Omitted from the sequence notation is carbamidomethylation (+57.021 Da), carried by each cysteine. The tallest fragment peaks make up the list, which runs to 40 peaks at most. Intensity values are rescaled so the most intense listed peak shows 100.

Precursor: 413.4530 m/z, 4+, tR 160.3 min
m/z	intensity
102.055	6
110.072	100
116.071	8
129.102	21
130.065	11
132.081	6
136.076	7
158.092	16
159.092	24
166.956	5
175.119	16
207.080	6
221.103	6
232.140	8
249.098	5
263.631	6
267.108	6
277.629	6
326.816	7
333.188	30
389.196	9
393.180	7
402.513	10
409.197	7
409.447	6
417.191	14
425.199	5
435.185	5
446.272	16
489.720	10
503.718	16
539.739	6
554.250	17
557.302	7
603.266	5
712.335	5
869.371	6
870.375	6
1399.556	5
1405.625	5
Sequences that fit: {"RMEHWEHAQITGR": 0.99}
Elemental formula: C70H107N25O20S
Error: -1.0 ppm
Matched intensity: 73%
Backbone bonds with an ion: 8 of 12
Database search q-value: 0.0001
Protein match: BMA-WAH-1 (bma-wah-1, A0A0K0JQ16)
Species: Brugia malayi
Observed mass: 1649.783 Da
Peaks accounted for: 175.12 = y_1+; 232.14 = y_2+; 333.19 = y_3+; 446.27 = y_4+; 417.19 = b_3+; 554.25 = b_4+; 277.63 = b_4++; 869.37 = b_6+; 435.19 = b_6++; 503.72 = b_7++; 603.27 = b_9++; 402.51 = b_9+++; 158.09 = y_1-NH3+; 557.30 = y_5-NH3+; 389.20 = a_3+; 409.20 = precursor-NH3++++; 249.10 = internal EH-H2O; 267.11 = internal EH; 102.06 = imm(E); 110.07 = imm(H); 159.09 = imm(W); 409.45 = precursor-NH3++++ M+1; 870.38 = b_6+ M+1

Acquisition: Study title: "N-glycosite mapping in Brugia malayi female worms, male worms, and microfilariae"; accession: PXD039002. The biological material was derived from Brugia malayi. Sample details: material: whole worms; time: adult male; treatment: PNGase F deglycosylation in 18O water; extract: total tryptic peptides (no enrichment). The protein sample was treated with trypsin for digestion. The mass spectrometer was Q Exactive.